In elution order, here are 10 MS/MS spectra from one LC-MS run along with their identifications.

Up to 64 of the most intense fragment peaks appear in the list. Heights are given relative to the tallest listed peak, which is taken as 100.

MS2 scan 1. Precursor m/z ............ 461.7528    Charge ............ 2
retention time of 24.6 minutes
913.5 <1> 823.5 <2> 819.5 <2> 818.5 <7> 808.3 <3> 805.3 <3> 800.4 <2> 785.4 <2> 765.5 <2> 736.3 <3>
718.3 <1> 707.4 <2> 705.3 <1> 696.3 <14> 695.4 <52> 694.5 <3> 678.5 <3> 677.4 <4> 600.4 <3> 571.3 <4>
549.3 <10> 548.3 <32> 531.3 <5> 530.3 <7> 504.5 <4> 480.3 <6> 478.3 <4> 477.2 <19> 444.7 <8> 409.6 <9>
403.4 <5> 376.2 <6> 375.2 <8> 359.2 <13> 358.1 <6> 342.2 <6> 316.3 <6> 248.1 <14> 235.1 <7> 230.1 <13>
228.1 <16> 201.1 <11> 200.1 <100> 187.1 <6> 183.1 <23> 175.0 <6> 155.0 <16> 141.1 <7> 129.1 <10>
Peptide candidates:
#1 NLFATQTK, probability 99%
Species: Mus musculus
Neutral mass: 921.491 Da
Peak assignments:
248.1,y2
477.2,y4
548.3,y5
695.4,y6
808.3,y7
228.1,b2
375.2,b3
129.1,y1-18
359.2,y3-17
677.4,y6-18
200.1,a2
230.1,y4-18^2 or y2-18
478.3,y4+i
549.3,y5+i
696.3,y6+i

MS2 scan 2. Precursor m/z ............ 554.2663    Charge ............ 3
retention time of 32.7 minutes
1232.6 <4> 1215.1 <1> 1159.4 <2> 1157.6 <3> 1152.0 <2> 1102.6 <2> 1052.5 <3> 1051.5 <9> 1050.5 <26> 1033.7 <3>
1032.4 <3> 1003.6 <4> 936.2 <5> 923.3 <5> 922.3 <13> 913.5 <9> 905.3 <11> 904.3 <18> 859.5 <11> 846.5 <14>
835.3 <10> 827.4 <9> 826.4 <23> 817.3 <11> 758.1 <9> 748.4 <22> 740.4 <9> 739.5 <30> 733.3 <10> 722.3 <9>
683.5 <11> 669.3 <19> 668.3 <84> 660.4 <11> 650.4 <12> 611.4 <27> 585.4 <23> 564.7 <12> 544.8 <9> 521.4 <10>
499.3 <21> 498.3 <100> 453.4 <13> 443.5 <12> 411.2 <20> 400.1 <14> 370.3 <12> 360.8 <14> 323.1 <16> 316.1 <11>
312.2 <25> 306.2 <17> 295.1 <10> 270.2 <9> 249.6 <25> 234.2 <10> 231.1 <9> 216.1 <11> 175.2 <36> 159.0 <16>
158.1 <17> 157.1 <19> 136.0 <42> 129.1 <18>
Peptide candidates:
#1 NAHFDYSSAGLSVHR, probability 99%
Species: Mus musculus
Neutral mass: 1659.777 Da
Peak assignments:
175.2,y1
312.2,y2
411.2,y3
498.3,y4
611.4,y5
668.3,y6
739.5,y7
370.3,y7^2
826.4,y8
913.5,y9
323.1,b3
585.4,b5
748.4,b6
835.3,b7
922.3,b8
1050.5,b10
650.4,y6-18
817.3,b7-18
1032.4,b10-18
1232.6,b12-18
295.1,a3 or y2-17
306.2,y5^2 or b3-17
136.0,imm. Y
499.3,y4+i
669.3,y6+i
740.4,y7+i
827.4,y8+i
923.3,b8+i
1051.5,b10+i

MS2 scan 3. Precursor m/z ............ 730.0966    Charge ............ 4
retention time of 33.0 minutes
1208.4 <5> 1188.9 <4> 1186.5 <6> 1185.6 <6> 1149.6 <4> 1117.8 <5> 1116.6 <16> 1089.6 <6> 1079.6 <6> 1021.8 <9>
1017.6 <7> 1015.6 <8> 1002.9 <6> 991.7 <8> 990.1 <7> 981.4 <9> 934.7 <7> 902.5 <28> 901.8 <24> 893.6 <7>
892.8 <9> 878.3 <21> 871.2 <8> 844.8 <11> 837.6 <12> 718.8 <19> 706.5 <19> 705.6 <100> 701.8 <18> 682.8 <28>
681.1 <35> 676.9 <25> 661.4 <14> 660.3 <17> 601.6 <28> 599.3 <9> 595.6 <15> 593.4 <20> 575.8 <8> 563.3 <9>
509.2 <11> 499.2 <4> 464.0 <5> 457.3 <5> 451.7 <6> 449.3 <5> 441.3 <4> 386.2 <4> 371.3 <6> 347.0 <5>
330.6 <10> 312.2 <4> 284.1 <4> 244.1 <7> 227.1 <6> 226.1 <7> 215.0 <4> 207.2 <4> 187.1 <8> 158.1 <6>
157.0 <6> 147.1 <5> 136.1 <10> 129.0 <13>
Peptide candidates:
#1 VADREPSFLTPQGNGYPADNQPGGHHR, probability 90%
Species: Mus musculus
Neutral mass: 2916.357 Da
Peak assignments:
312.2,y2
449.3,y3
563.3,y5
660.3,y6
1017.6,y9
509.2,y9^2
1185.6,y11
593.4,y11^2
901.8,y17^2
601.6,y17^3
878.3,y24^3
1015.6,b9
1116.6,b10
158.1,y1-17
902.5,y8 or b8
136.1,imm. Y
1117.8,b10+i
1186.5,y11+i

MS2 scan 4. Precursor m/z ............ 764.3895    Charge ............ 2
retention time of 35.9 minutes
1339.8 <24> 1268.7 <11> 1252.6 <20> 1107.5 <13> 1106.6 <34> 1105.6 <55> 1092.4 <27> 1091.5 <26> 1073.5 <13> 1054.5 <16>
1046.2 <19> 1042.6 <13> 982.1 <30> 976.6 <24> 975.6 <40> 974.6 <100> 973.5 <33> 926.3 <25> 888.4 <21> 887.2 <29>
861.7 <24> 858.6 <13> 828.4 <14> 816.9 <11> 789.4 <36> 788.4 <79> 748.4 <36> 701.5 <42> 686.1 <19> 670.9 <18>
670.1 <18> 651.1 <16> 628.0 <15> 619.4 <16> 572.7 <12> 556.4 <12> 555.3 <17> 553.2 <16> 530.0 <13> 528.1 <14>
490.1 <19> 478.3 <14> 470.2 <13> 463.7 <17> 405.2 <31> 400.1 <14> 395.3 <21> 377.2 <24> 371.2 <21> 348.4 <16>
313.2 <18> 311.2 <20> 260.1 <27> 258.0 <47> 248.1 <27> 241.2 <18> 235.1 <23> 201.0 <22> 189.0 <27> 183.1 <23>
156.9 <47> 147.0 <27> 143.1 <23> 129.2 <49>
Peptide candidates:
#1 STSFMSVSPSKEIK, probability 99%
Neutral mass: 1526.764 Da
Peak assignments:
147.0,y1
260.1,y2
701.5,y6
788.4,y7
974.6,y9
1105.6,y10
553.2,y10^2
1252.6,y11
1339.8,y12
189.0,b2
1268.7,b12
129.2,y1-18
371.2,y3-18
258.0,b3-18
405.2,b4-18
248.1,a3
789.4,y7+i
975.6,y9+i
1106.6,y10+i

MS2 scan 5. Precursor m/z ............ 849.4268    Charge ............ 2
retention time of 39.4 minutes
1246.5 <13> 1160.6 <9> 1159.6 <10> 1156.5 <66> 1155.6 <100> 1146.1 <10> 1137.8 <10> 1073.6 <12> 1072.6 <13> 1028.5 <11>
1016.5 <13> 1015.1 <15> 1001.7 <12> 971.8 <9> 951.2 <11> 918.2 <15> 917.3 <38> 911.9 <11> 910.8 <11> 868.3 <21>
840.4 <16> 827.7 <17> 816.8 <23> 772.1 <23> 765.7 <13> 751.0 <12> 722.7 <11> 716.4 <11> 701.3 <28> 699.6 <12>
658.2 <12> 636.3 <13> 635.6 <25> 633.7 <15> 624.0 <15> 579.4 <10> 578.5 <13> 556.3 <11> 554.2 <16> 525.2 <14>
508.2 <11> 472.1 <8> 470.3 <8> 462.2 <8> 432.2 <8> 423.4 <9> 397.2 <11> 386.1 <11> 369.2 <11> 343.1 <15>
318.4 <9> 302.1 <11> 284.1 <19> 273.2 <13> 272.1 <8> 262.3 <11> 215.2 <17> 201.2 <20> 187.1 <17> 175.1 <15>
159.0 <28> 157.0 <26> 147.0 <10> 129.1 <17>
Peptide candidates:
#1 TLSLQPGGGGTAGEEAPR, probability 99%
Species: Mus musculus
Neutral mass: 1696.839 Da
Peak assignments:
175.1,y1
272.1,y2
343.1,y3
472.1,y4
658.2,y6
1155.6,y13
578.5,y13^2
215.2,b2
302.1,b3
868.3,b10
284.1,b3-18
397.2,b4-18
187.1,a2
840.4,precursor-18^2
1156.5,y13+i

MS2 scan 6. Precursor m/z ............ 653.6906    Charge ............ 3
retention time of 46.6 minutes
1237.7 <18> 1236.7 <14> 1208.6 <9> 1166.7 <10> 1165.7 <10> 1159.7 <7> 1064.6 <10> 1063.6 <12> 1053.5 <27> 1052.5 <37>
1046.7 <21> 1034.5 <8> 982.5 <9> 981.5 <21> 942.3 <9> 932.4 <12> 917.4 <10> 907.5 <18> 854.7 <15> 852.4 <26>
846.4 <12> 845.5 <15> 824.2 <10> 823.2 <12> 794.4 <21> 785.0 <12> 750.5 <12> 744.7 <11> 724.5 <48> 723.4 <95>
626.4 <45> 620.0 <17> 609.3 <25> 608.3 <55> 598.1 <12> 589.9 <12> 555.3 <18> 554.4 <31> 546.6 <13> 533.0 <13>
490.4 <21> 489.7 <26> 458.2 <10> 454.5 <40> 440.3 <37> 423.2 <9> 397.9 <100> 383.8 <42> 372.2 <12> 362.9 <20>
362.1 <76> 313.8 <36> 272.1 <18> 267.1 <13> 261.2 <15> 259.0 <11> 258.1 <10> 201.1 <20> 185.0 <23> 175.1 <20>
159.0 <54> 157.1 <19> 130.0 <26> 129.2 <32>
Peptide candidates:
#1 TNRVHWIAEEPPAALVR, probability 99%
Species: Mus musculus
Neutral mass: 1958.050 Da
Peak assignments:
175.1,y1
458.2,y4
626.4,y6
313.8,y6^2
723.4,y7
852.4,y8
981.5,y9
1052.5,y10
1165.7,y11
620.0,y16^3
372.2,b3
608.3,b5
397.9,b6^2
907.5,b7
454.5,b7^2
489.7,b8^2
554.4,b9^2
1236.7,b10
157.1,y1-18
440.3,y4-18
1034.5,y10-18
794.4,b6 or y14^2
159.0,imm. W
724.5,y7+i
982.5,y9+i
1053.5,y10+i

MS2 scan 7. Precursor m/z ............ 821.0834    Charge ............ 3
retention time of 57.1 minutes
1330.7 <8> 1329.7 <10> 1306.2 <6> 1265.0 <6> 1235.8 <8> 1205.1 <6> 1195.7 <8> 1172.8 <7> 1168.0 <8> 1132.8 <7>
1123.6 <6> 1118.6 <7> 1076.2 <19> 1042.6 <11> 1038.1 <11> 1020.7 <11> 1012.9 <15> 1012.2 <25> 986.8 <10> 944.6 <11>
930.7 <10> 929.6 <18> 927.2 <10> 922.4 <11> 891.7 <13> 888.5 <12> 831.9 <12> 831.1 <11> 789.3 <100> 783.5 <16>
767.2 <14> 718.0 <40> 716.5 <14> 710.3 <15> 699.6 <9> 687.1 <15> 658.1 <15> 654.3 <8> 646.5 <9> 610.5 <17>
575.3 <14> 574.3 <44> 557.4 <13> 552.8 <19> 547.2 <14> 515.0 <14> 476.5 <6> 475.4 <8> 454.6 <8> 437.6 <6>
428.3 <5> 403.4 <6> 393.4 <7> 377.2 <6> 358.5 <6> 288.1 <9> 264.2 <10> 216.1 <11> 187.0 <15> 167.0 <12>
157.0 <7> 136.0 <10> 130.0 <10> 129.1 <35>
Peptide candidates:
#1 RMAGMKESQISAEIELLPTNDK, probability 90%
Species: Mus musculus
Neutral mass: 2460.228 Da
Peak assignments:
574.3,y5
929.6,y8
1042.6,y9
1329.7,y12
288.1,b2
547.2,b5
1132.8,b10
610.5,b11^2
710.3,b13^2
767.2,b14^2
831.9,b15^2
944.6,b17^2
783.5,y7-17
129.1,a1 or y1-18
575.3,y5+i
930.7,y8+i
1330.7,y12+i

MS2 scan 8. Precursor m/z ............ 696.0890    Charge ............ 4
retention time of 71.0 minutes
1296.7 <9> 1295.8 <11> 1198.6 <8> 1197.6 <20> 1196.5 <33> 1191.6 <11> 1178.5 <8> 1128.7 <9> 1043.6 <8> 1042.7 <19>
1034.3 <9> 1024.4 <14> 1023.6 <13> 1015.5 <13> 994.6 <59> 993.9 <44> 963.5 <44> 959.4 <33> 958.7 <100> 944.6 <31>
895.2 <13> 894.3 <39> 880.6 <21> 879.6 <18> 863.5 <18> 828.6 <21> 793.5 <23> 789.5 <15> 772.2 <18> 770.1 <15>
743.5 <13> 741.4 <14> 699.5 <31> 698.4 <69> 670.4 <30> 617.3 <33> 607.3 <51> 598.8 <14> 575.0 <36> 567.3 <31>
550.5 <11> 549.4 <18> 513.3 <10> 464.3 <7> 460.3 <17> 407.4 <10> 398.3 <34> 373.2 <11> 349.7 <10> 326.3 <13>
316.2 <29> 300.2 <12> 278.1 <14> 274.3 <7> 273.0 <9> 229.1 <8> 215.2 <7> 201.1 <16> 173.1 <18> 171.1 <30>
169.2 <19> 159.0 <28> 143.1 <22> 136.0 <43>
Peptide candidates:
#1 LRPISMPVEYNWVGDYEDPNKMK, probability 99%
Species: Mus musculus
Neutral mass: 2780.327 Da
Peak assignments:
278.1,y2
617.3,y5
1024.4,y8
1196.5,y10
598.8,y10^2
741.4,y12^2
944.6,y15^2
993.9,y16^2
1042.7,y17^2
567.3,b5
698.4,b6
349.7,b6^2
398.3,b7^2
1023.6,b9
793.5,b13^2
879.6,b15^2
1178.5,y10-18
789.5,y13-18^2
549.4,b5-18
670.4,a6
136.0,imm. Y
159.0,imm. W
699.5,b6+i
1197.6,y10+i

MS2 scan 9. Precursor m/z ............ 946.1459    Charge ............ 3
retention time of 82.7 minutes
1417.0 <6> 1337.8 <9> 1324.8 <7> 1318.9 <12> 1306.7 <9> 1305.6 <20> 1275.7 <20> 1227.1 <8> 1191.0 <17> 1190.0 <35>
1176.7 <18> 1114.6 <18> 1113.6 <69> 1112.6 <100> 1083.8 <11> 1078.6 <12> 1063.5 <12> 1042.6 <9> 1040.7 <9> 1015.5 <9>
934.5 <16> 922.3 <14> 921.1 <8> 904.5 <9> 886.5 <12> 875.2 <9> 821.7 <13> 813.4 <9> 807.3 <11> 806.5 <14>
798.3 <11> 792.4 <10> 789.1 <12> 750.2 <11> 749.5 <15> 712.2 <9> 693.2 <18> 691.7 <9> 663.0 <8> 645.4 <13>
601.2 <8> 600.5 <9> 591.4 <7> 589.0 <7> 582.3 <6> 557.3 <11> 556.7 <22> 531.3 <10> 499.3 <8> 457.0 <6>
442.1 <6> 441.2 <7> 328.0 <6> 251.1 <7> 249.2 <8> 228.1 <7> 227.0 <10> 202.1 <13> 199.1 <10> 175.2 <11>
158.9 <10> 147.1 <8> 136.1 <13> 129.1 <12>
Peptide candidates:
#1 NSSGLGFSFSREDNLIPEQINGSIVR, probability 99%
Species: Mus musculus
Neutral mass: 2835.416 Da
Peak assignments:
175.2,y1
531.3,y5
645.4,y6
886.5,y8
1015.5,y9
1112.6,y10
1190.0,y21^2
202.1,b2
693.2,b13^2
806.5,b15^2
1078.6,y19-18^2
328.0,b4-18
441.2,b5-18
499.3,b6-17
750.2,b14^2 or b8
1113.6,y10+i

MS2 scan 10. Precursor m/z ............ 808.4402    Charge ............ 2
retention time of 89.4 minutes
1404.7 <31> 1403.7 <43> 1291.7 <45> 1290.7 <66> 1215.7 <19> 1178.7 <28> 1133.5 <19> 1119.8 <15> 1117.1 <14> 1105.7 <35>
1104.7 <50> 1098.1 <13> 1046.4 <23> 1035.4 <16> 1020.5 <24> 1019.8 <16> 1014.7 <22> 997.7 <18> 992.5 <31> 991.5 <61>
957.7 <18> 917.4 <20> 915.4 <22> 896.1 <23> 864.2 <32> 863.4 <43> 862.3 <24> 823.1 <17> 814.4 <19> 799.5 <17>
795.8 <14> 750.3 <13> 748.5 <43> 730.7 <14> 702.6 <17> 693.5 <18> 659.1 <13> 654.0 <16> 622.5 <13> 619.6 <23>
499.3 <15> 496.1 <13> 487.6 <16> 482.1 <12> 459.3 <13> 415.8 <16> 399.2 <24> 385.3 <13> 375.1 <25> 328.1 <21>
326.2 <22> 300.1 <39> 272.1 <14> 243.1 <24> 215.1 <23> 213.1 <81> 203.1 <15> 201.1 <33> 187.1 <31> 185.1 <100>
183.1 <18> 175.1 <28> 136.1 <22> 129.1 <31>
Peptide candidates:
#1 LVLGELQDELMTVR, probability 99%
Species: Mus musculus
Neutral mass: 1614.866 Da
Peak assignments:
175.1,y1
748.5,y6
863.4,y7
991.5,y8
1104.7,y9
1290.7,y11
1403.7,y12
702.6,y12^2
213.1,b2
326.2,b3
997.7,b9
1215.7,y10-18
693.5,y12-18^2
185.1,a2
799.5,precursor-18^2
992.5,y8+i
1105.7,y9+i
1291.7,y11+i
1404.7,y12+i

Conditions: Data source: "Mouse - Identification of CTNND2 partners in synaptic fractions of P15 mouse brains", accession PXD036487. In terms of species, the sample is from Mus musculus. Sample details: strain: Swiss; material: brain synaptic membrane fraction; time: postnatal day 15. Proteolysis was carried out with trypsin. Instrument: Orbitrap Fusion (fragmentation by HCD). Fragments were measured at unit resolution, so match them within 0.5 m/z.